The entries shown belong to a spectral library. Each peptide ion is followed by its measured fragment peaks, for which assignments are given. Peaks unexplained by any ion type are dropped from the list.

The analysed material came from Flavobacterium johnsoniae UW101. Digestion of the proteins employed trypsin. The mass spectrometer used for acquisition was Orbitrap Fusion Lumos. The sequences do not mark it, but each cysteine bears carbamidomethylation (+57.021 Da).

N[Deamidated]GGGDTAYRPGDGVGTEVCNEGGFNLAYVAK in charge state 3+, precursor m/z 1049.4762
218.150 49 y2
228.133 18 internal NL
270.109 31 internal PGD
480.283 67 y4
551.320 46 y5
574.213 27 b7
893.372 77 b9
982.538 33 y9
1039.557 78 y10
1047.459 21 b11
1162.475 100 b12
1168.597 41 y11
1282.649 31 y12
1318.567 33 b14
1375.587 34 b15
1442.679 39 y13
1605.688 41 b17
Estimated confidence: 0.90

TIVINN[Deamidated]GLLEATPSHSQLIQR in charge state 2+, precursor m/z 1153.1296
175.119 7 y1
185.165 5 internal IV-CO
187.144 23 a2
213.160 4 internal IV
215.139 47 b2
228.134 2 internal IN
243.135 2 internal LE
286.139 2 internal N[Deamidated]GL
287.098 2 internal NN[Deamidated]G
296.197 2 b3-H2O
303.178 7 y2
314.174 2 internal LEA
314.208 37 b3
327.203 2 internal VIN
329.181 2 internal SQL
343.162 2 internal INN[Deamidated]
399.224 2 internal N[Deamidated]GLL
400.183 4 internal INN[Deamidated]G
416.262 6 y3
427.292 5 b4
442.229 2 internal VINN[Deamidated]
529.346 6 y4
650.325 2 internal PSHSQL
657.404 4 y5
695.374 2 b7-H2O
696.361 3 b7-NH3
713.386 2 b7
731.395 1 y13-H2O 2+
740.399 3 y13 2+
744.437 14 y6
796.944 2 y14 2+
808.451 2 b8-H2O
809.437 2 b8-NH3
825.451 8 y15 2+
874.451 2 y16-NH3 2+
881.496 8 y7
882.964 4 y16 2+
930.986 1 y17-H2O 2+
931.481 2 y17-NH3 2+
939.987 4 y17 2+
968.527 4 y8
996.530 5 y18 2+
1037.549 2 y19-NH3 2+
1046.060 2 y19 2+
1047.571 3 y9-H2O
1048.558 6 y9-NH3
1065.580 100 y9
1122.599 7 b11-NH3
1144.134 2 precursor-H2O 2+
1148.615 2 y10-H2O
1149.610 2 y10-NH3
1166.627 31 y10
1219.656 3 y11-H2O
1220.644 3 y11-NH3
1237.664 48 y11
1348.695 6 y12-H2O
1366.706 40 y12
1461.781 2 y13-H2O
1462.780 3 y13-H2O isotope
1479.791 32 y13
1592.872 8 y14
1631.887 2 y15-H2O
1632.875 2 y15-NH3
1649.895 20 y15
1746.908 2 y16-H2O
1747.911 4 y16-NH3
1764.922 16 y16
1860.948 3 y17-H2O
1861.940 5 y17-NH3
1878.964 13 y17
1992.044 4 y18
Estimated confidence: 0.99